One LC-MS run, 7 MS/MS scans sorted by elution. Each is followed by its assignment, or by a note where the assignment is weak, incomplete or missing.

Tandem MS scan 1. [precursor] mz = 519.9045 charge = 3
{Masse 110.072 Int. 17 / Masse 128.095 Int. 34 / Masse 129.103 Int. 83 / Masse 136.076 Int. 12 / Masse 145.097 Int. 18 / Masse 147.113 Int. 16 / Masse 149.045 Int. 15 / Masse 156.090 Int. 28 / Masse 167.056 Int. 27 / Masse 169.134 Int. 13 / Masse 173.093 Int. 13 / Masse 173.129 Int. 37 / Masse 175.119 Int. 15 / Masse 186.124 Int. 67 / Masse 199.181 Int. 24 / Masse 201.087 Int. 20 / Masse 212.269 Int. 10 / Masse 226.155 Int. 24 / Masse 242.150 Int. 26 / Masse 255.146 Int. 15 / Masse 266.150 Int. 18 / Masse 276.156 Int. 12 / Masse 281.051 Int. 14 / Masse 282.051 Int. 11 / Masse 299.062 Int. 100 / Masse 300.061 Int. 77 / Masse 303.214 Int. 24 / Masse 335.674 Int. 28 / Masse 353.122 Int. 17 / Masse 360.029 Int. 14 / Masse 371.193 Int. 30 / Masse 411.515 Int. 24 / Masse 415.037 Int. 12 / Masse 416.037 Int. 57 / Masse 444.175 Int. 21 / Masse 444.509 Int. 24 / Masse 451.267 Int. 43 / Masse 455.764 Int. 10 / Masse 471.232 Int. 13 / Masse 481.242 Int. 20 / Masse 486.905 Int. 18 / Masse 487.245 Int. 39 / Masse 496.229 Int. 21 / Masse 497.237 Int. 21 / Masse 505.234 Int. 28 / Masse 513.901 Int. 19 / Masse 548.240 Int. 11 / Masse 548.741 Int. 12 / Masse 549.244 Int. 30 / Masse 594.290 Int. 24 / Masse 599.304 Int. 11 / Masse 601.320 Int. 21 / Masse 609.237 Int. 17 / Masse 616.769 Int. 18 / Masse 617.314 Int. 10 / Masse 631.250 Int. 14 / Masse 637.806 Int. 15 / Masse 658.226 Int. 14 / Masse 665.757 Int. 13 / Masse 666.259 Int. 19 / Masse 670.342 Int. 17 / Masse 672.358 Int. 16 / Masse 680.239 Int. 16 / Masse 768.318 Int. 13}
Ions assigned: 175.119 = y1, 303.214 = y2, 665.757 = y11^2, 444.175 = y11^3, 548.240 = y10-H3PO4^2, 616.769 = y11-H3PO4^2, 199.181 = a2, 486.905 = precursor-H3PO4^3, 110.072 = imm. H, 136.076 = imm. Y, 444.509 = y11^3+i, 548.741 = y10-H3PO4^2+i, 666.259 = y11^2+i
Peptide call: IIHGSGYS(ph)DEDKR isolated at M+1 (30%) or IIHGS(ph)GYSDEDKR isolated at M+1 (10%)

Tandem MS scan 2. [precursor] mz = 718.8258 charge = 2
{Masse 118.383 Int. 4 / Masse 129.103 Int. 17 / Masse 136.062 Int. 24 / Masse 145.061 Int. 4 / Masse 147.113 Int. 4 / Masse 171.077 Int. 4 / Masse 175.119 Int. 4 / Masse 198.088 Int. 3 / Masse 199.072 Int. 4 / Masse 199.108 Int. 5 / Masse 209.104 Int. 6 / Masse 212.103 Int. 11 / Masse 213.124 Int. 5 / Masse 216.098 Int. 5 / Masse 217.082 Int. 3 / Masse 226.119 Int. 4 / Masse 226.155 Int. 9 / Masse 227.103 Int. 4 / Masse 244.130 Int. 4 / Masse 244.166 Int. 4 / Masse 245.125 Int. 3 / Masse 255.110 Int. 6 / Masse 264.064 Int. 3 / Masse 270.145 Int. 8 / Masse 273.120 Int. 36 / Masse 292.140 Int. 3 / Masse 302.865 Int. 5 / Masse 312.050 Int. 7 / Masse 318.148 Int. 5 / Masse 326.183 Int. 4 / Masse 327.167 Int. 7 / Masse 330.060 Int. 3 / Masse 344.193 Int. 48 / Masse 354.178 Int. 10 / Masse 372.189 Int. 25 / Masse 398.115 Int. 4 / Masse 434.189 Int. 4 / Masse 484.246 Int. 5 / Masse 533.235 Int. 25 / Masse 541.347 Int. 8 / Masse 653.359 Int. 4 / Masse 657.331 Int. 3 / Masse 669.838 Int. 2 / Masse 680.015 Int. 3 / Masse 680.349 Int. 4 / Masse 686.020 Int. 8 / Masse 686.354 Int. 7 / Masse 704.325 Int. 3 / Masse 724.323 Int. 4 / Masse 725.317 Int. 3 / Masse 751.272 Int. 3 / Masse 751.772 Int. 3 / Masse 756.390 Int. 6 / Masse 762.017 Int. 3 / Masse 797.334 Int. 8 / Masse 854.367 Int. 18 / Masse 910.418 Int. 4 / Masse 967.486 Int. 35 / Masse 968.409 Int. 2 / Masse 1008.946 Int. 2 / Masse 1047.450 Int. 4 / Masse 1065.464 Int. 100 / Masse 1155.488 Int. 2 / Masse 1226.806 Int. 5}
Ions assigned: 147.113 = y1, 244.166 = y2, 854.367 = y8, 968.409 = y9, 1065.464 = y10, 533.235 = y10^2, 145.061 = b2, 216.098 = b3, 273.120 = b4, 372.189 = b5, 129.103 = y1-H2O, 226.155 = y2-H2O, 756.390 = y8-H3PO4, 967.486 = y10-H3PO4, 1047.450 = y10-H2O, 484.246 = y10-H3PO4^2, 198.088 = b3-H2O, 255.110 = b4-H2O, 354.178 = b5-H2O, 245.125 = a4, 344.193 = a5, 669.838 = precursor-H3PO4^2, 212.103 = internal-PN
Peptide call: SGAGVPNPSTSAS(ph)PK (80%) or SGAGVPNPSTS(ph)ASPK (10%)
Source protein: NAD-dependent protein deacetylase sirtuin-2 (SIRT2, Q8IXJ6)

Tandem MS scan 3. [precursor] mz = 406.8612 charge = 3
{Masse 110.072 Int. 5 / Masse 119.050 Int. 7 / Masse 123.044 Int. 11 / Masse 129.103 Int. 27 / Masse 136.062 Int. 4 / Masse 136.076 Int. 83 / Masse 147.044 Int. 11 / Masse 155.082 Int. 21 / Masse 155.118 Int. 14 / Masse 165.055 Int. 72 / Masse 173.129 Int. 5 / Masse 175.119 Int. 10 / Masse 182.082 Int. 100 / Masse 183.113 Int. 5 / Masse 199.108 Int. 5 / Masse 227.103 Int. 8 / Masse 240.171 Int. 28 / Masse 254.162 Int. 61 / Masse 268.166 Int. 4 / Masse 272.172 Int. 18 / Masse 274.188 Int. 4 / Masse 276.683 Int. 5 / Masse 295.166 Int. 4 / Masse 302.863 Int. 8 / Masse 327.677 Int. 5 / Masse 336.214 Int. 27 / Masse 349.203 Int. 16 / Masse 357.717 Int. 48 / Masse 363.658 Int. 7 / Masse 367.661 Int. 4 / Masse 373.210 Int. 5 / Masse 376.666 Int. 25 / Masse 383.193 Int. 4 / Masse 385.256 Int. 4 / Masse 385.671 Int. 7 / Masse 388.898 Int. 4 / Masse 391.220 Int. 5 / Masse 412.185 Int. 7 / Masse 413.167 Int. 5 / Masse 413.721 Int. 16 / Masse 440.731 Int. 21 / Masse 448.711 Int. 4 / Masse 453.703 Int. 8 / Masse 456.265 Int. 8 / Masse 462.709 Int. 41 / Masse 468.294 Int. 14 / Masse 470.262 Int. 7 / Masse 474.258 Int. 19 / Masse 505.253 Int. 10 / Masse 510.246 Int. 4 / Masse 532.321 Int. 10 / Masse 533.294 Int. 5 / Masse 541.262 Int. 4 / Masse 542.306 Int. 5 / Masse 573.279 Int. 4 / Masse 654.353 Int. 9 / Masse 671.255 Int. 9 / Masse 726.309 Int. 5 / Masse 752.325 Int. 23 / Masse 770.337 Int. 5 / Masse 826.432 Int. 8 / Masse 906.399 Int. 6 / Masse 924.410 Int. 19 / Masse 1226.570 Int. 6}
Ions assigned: 182.082 = y1, 295.166 = y2, 254.162 = b2, 391.220 = b3, 770.337 = b6, 385.671 = b6^2, 924.410 = b8, 462.709 = b8^2, 373.210 = b3-H2O, 474.258 = b4-H3PO4, 752.325 = b6-H2O, 376.666 = b6-H2O^2, 826.432 = b8-H3PO4, 906.399 = b8-H2O, 413.721 = b8-H3PO4^2, 453.703 = b8-H2O^2, 470.262 = b9-H3PO4^2, 510.246 = b9-H2O^2, 155.082 = internal-PG, 199.108 = internal-PT, 268.166 = internal-PGI, 110.072 = imm. H, 136.076 = imm. Y
Peptide call: RPHT(ph)PTPGIY (95%)
Modifications: phosphorylation on T4
Source protein: Transformer-2 protein homolog beta (TRA2B, P62995)

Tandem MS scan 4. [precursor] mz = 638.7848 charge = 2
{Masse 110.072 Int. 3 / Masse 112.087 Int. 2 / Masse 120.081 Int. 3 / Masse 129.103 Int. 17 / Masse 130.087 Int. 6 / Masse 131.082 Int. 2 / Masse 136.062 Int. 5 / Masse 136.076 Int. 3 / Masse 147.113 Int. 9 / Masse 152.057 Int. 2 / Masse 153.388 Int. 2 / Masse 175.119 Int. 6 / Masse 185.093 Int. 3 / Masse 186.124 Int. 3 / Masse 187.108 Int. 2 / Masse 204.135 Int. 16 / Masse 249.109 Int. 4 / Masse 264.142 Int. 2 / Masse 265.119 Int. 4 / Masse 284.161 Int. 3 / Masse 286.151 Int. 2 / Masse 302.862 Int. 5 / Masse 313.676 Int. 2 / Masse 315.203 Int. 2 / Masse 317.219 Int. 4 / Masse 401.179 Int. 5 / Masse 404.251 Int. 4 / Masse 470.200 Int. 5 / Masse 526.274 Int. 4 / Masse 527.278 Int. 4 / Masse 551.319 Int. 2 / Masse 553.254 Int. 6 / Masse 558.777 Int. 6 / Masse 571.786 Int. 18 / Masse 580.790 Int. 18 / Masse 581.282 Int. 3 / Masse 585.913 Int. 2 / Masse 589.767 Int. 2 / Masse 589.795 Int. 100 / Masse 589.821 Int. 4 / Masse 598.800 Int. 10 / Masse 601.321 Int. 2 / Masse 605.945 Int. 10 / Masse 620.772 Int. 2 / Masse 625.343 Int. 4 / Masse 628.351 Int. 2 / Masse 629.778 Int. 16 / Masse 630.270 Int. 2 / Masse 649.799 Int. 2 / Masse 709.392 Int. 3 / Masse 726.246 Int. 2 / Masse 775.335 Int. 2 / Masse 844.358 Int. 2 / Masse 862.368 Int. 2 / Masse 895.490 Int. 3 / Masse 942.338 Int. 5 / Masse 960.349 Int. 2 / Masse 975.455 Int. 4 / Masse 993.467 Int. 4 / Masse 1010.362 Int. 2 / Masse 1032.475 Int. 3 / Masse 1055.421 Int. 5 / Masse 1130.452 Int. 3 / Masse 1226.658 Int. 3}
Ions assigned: 147.113 = y1, 204.135 = y2, 317.219 = y3, 404.251 = y4, 551.319 = y5, 709.392 = y7, 286.151 = b2, 401.179 = b3, 726.246 = b6, 960.349 = b8, 1130.452 = b10, 129.103 = y1-H2O, 130.087 = y1-NH3, 186.124 = y2-H2O, 187.108 = y2-NH3, 470.200 = b4-H3PO4, 775.335 = b7-H3PO4, 862.368 = b8-H3PO4, 942.338 = b8-H2O, 975.455 = b9-H3PO4, 1055.421 = b9-H2O, 1032.475 = b10-H3PO4, 589.795 = precursor-H3PO4^2, 629.778 = precursor-H2O^2, 630.270 = precursor-NH3^2, 112.087 = imm. R-NH3, 120.081 = imm. F
Peptide call: REDS(ph)GTFSLGK (98%)
Modifications: phosphorylation on S4
Source protein: Interferon-inducible double-stranded RNA-dependent protein kinase activator A (PRKRA, O75569)

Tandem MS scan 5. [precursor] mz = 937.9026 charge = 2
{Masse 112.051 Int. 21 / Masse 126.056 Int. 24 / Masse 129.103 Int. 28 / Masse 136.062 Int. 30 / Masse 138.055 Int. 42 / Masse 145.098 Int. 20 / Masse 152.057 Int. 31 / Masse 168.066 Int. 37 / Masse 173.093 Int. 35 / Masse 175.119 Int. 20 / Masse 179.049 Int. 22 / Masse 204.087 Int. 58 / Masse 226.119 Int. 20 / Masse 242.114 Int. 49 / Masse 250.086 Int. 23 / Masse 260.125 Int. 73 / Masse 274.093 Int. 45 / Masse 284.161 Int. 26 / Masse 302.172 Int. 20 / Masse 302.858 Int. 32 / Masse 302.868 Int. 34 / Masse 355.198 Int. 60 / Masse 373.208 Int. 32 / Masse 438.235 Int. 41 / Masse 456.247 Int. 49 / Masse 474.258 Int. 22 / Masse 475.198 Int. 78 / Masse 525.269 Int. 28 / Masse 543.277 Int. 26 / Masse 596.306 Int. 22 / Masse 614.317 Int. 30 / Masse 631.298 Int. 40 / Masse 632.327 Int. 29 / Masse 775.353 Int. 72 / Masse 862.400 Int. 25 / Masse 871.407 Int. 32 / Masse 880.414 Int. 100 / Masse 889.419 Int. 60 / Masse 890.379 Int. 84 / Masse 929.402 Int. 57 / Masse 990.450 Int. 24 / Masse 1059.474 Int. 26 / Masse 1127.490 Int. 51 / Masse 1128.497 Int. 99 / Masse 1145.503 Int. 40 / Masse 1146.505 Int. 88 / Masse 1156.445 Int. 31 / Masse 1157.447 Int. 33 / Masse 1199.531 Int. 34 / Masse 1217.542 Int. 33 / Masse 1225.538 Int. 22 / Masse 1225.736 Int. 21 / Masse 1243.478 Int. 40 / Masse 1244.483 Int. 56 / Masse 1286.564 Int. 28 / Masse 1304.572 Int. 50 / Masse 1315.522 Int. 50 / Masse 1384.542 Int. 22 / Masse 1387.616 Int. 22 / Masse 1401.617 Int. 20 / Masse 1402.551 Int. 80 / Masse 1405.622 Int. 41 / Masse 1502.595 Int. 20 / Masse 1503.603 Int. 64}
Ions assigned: 179.049 = y1, 250.086 = y2, 475.198 = y4, 631.298 = y5, 775.353 = y7, 890.379 = y8, 1156.445 = y10, 1243.478 = y11, 1502.595 = y14, 173.093 = b2, 260.125 = b3, 373.208 = b4, 474.258 = b5, 632.327 = b7, 1145.503 = y11-H3PO4, 242.114 = b3-H2O, 355.198 = b4-H2O, 456.247 = b5-H2O, 543.277 = b6-H2O, 614.317 = b7-H2O, 145.098 = a2, 226.119 = internal-PQ, 284.161 = internal-SLT-H2O, 302.172 = internal-SLT, 1157.447 = y10+i, 1244.483 = y11+i
Peptide call: TASLTSASS(ph)VDGSRPQAC(cam) (95%)
Modifications: phosphorylation on S9 and carbamidomethylation on C18
Source protein: Protein NDRG4 (NDRG4, Q9ULP0)

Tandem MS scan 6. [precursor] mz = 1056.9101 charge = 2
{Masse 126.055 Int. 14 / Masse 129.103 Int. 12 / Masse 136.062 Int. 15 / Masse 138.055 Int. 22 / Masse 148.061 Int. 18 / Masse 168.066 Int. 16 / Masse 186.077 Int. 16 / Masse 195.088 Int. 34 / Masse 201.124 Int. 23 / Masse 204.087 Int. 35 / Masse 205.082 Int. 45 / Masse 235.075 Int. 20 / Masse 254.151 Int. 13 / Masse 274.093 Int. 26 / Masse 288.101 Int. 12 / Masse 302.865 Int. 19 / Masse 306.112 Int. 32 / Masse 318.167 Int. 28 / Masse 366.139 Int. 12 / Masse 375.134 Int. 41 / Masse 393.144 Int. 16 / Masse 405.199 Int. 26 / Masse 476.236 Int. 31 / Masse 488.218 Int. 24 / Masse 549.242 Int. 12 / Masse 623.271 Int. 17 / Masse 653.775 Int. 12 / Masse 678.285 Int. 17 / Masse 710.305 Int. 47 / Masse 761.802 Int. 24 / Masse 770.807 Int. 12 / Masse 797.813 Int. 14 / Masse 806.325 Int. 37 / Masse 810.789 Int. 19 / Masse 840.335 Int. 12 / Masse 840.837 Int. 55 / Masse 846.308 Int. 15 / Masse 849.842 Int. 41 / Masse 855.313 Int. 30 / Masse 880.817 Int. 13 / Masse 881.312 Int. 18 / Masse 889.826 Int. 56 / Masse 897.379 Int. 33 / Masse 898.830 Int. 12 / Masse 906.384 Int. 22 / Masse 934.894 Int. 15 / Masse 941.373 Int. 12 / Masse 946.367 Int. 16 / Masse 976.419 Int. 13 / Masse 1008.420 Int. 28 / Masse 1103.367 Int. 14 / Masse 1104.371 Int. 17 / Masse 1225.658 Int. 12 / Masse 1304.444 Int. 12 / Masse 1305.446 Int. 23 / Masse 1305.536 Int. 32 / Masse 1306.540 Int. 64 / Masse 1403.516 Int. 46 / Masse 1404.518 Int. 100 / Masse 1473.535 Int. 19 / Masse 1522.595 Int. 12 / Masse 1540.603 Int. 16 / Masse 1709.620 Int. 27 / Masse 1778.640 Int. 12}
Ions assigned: 148.061 = y1, 205.082 = y2, 318.167 = y3, 405.199 = y4, 476.236 = y5, 623.271 = y6, 710.305 = y7, 195.088 = b2, 549.242 = b5, 678.285 = b6, 1103.367 = b9, 1304.444 = b11, 1403.516 = b12, 906.384 = y9-NH3, 1305.536 = b12-H3PO4, 810.789 = b14-NH3^2, 846.308 = b15-NH3^2, 1778.640 = b16-NH3, 946.367 = b17-NH3^2, 288.101 = internal-SM(ox)A-H2O, 306.112 = internal-SM(ox)A, 393.144 = internal-SM(ox)AS, 1104.371 = b9+i
Peptide call: GHPQEES(ph)EESNVSM(ox)ASLGE (98%)
Modifications: phosphorylation on S7 and oxidation on M14
Source protein: Secretogranin-1 (CHGB, P05060)

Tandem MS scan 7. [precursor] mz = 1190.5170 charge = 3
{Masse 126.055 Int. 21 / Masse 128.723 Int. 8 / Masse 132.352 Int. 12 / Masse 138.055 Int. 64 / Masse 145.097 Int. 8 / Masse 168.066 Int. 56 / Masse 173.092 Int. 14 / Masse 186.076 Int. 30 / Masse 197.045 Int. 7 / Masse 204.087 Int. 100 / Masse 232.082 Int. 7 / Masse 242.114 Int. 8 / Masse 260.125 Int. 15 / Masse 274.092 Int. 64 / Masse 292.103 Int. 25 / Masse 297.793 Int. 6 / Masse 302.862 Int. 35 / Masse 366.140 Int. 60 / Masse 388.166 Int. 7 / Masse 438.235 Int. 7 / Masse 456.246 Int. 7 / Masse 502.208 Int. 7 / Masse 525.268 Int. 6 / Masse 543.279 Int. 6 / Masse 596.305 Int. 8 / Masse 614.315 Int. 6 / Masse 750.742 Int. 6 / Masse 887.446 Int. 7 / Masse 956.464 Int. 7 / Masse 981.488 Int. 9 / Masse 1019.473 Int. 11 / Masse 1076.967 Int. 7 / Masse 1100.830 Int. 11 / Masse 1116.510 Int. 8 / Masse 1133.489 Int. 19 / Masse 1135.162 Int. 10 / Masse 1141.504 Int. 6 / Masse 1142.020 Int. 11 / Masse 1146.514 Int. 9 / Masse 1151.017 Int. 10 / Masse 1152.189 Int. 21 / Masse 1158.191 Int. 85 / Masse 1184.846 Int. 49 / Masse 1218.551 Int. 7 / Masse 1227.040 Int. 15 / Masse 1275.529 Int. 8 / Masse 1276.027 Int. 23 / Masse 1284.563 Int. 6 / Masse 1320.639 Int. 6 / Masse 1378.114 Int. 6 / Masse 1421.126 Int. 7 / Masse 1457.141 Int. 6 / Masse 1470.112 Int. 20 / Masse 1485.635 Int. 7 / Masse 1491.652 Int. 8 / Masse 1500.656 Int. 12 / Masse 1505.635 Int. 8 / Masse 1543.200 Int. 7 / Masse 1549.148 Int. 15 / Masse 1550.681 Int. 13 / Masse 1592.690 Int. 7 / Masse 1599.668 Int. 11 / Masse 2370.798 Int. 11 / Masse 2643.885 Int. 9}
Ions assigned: 388.166 = y3, 502.208 = y4, 956.464 = y9, 1275.529 = y23^2, 173.092 = b2, 260.125 = b3, 1320.639 = b14, 242.114 = b3-H2O, 456.246 = b5-H2O, 543.279 = b6-H2O, 614.315 = b7-H2O, 887.446 = b10-H2O, 145.097 = a2, 1184.846 = precursor-NH3^3, 1276.027 = y23^2+i
Peptide call: TASLTSASSVDGSRPQAC(cam)THS(ph)ESSEGLGQVNHTM (20%) or TASLTSASSVDGSRPQAC(cam)THSESS(ph)EGLGQVNHTM (15%) or TASLTSASSVDGSRPQAC(cam)THSES(ph)SEGLGQVNHTM (15%) or TASLTSASSVDGSRPQAC(cam)T(ph)HSESSEGLGQVNHTM (5%)

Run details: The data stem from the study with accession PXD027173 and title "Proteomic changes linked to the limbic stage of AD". Organism(s): Homo sapiens. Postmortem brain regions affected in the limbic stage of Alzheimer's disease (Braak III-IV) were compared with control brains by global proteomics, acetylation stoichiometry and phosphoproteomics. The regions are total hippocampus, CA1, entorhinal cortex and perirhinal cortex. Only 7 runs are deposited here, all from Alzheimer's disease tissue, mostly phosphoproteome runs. Sample details: material: brain tissue, entorhinal cortex; clinical group: Alzheimer's disease (Braak stage III-IV); extract: Fe(III)-IMAC phosphopeptide enrichment. Digestion protease: trypsin. Fragmentation was carried out by HCD, with Q Exactive HF as the instrument.